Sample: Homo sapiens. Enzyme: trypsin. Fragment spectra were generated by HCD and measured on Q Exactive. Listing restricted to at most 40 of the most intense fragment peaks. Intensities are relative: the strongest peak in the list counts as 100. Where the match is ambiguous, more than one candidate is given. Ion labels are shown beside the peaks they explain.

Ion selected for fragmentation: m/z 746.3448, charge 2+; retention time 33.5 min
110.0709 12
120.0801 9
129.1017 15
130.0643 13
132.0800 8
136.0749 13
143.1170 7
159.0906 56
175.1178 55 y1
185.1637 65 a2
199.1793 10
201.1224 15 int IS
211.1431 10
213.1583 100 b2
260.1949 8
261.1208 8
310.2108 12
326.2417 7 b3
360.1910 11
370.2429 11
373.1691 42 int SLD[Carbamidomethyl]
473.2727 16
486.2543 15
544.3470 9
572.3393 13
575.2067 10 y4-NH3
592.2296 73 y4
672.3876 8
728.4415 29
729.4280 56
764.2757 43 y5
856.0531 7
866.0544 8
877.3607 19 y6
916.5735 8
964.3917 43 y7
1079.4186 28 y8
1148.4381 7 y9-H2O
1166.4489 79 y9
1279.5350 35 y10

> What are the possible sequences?
VLISDSLD[Carbamidomethyl]PC[Carbamidomethyl]C[Carbamidomethyl]R (confidence 0.90)

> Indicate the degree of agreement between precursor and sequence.
Computed m/z 746.3502, giving -7.2 ppm error.